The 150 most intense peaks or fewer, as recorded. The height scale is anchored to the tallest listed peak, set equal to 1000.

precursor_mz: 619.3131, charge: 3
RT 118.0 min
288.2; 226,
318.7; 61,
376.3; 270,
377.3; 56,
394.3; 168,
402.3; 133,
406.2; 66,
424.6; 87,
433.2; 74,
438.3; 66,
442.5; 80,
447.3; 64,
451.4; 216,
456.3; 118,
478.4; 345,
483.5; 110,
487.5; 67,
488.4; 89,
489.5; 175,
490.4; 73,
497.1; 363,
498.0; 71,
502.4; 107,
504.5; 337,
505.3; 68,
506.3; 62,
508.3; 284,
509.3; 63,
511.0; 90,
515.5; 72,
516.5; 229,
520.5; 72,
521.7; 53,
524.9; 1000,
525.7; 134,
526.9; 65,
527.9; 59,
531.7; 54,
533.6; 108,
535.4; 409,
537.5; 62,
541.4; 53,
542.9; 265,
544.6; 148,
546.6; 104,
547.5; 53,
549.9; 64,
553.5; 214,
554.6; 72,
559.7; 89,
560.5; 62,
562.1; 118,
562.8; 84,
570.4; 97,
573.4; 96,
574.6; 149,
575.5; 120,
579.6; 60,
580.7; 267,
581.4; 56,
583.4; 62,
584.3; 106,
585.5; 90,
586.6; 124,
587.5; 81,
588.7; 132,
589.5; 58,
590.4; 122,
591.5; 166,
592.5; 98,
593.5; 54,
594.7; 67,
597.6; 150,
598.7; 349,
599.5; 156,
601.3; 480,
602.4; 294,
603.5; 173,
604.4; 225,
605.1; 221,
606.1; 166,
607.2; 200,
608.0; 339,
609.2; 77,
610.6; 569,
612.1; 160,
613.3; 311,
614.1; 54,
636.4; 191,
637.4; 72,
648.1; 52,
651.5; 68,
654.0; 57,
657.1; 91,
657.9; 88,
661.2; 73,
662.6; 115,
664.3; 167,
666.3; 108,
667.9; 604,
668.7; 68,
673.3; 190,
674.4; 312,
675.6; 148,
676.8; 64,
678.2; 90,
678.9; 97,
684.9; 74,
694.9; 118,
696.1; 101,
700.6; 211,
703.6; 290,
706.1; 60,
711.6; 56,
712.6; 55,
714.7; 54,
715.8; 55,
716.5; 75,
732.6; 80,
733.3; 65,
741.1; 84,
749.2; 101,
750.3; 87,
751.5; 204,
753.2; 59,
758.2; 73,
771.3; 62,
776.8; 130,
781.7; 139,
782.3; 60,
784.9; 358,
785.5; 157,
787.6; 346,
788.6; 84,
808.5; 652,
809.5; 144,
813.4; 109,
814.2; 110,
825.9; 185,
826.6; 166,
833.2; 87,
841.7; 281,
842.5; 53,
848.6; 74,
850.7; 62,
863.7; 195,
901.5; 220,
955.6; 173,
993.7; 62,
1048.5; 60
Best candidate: (+229.16)-NSWGLNFGDQGYIR
ID confidence: 0.99
Other candidates: none
Monoisotopic mass: 1854.9216 Da
Mass error: -2.2 ppm
Cleavages seen: 10 of 13
Protein's organism: Mus musculus
Neutral mass: 1854.917 Da
Order not fixed by the main ion series: N1-G4
Peak identities:
288.2  y2
451.4  y3
508.3  y4
636.4  y5
751.5  y6
808.5  y7
955.6  y8
478.4  y8^2
535.4  y9^2
674.4  b4
787.6  b5
901.5  b6
524.9  b7^2
553.5  b8^2
703.6  b11^2
784.9  b12^2
841.7  b13^2
613.3  parent-H2O^3
509.3  y4 13C
637.4  y5 13C
675.6  b4 13C
788.6  b5 13C
809.5  y7 13C

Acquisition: Organism of origin: Mus musculus. Conditions of this sample: strain: RAW 264.7; material: macrophage cells; extract: streptavidin enrichment of probe-crosslinked proteins. The peptides come from proteins digested with trypsin. Ion dissociation was performed by CID. Low-resolution MS/MS; allow 0.5 m/z on fragment masses.